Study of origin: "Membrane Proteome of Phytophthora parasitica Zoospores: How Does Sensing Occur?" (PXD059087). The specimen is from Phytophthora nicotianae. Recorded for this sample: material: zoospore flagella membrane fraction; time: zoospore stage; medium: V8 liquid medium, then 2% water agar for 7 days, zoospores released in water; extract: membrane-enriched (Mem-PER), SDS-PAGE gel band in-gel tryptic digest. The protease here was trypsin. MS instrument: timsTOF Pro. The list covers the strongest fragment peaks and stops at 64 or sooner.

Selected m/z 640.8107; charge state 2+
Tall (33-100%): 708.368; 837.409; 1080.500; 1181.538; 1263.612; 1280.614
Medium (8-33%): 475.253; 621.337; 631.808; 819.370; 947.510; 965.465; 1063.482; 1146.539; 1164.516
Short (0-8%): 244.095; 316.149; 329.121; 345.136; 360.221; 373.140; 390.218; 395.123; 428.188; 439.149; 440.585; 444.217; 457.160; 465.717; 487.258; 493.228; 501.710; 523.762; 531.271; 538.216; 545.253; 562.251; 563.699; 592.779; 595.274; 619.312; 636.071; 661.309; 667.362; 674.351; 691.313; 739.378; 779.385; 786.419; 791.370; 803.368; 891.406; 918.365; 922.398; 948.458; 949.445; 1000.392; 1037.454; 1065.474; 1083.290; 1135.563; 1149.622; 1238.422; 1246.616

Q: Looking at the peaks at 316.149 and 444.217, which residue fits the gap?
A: The match is glutamine (Q): gap 128.068, residue mass 128.059.

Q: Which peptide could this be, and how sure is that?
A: VTDQESFNNVK
Confidence in the match: 99%

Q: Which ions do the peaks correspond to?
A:
- b3, 316.149
- y3, 360.221
- b4, 444.217
- y5, 621.337
- p-H2O++, 631.808
- y6, 708.368
- y7, 837.409
- y8-NH3, 948.458
- y8, 965.465
- y9-NH3, 1063.482
- y9, 1080.500
- y10-NH3, 1164.516
- y10, 1181.538
- p, 1280.614

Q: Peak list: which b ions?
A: b3 and b4.